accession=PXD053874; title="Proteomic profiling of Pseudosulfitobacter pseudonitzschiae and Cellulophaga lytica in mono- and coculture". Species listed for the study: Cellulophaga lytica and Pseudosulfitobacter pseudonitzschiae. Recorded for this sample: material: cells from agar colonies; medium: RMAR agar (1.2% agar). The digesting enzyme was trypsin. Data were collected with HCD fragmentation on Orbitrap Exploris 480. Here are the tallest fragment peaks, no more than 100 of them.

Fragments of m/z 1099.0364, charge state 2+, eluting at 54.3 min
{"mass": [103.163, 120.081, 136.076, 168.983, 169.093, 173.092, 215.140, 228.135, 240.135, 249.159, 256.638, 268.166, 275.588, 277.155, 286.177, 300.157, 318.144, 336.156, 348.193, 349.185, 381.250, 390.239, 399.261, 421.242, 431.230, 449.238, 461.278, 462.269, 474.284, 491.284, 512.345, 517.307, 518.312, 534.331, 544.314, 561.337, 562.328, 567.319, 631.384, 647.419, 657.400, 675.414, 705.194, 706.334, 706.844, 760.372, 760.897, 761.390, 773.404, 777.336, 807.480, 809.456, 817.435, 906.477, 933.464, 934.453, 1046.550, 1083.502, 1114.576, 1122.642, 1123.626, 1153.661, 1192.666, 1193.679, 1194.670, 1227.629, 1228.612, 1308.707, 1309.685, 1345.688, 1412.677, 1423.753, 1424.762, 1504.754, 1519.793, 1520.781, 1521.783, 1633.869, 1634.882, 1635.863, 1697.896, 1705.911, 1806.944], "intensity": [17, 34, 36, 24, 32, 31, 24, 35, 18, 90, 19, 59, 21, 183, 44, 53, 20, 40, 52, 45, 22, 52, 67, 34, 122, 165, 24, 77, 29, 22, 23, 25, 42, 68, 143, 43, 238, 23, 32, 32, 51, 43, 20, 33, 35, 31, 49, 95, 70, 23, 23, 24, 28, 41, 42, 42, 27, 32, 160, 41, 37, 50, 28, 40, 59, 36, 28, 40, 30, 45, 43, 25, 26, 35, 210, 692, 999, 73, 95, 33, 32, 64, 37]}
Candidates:
1. DALMDFYNLPMLPLEASEK, uncertain
Fragment matches: y7 (773.40), y10 (1114.58), y13 (1504.75), b3 (300.16), b9 (1083.50), F immonium (120.08), Y immonium (136.08)